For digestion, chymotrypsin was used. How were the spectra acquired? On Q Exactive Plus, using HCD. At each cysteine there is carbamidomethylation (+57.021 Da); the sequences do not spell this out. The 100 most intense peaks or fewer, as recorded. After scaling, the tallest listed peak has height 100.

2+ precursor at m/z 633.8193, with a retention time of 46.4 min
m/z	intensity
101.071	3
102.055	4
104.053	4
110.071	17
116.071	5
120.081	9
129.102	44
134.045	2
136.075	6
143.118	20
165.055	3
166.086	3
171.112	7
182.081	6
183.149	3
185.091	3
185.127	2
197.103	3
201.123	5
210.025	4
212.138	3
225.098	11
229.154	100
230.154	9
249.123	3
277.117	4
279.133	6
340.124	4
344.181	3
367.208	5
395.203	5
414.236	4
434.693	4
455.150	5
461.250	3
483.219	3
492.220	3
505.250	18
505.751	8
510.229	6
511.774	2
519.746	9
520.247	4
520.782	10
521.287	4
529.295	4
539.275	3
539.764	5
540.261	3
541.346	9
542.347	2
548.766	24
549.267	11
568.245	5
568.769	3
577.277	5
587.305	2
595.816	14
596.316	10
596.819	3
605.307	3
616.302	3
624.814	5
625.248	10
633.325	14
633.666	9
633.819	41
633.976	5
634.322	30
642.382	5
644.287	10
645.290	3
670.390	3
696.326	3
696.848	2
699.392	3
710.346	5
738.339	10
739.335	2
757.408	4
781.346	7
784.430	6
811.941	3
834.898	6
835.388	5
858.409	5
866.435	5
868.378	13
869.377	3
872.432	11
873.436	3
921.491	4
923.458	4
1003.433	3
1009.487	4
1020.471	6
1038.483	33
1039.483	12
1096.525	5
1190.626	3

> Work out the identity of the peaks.
y2 +PL	229.154
y3 +D	344.181
y5 +KG	529.295
y6 +L	642.382
y7 +D	757.408
y8 +D	872.432
y9 +H	1009.487
y9++	505.250
y10 +S	1096.525
y10++	548.766
y11++ +I	605.307
b2 +GI	171.112
b4 +SH	395.203
b5 +D	510.229
b7 +DL	738.339
b8 +K	866.435
b9 +G	923.458
b10 +D	1038.483
b10++	519.746
y10-H2O++	539.764
b5-H2O	492.220
b10-H2O	1020.471
a2	143.118
a4	367.208
a7	710.346
parent-H2O++	624.814
parent++	633.819
int. SH-CO	197.103
int. IS	201.123
int. SH	225.098
int. SHD	340.124
int. DLKG	414.236
int. SHDD	455.150
immonium H	110.071
y9++ 13C	505.751
b10++ 13C	520.247
y10-H2O++ 13C	540.261
y10++ 13C	549.267
parent++ 13C	634.322
y8 13C	873.436
b10 13C	1039.483

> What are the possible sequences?
#1 GISHDDLKGDPL (prob. 0.99)

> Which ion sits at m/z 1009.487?
m/z 1009.487, ion y9, the last 9 residues (HDDLKGDPL), charge 1+.

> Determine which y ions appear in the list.
y2, y3, y5, y6, y7, y8, y9, y10 and y11.

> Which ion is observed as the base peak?
m/z: 229.154 | Ion: y2 | Description: the last 2 residues (PL), charge 1+

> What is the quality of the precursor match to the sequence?
That is an error of -0.9 ppm, since the calculated m/z is 633.8199.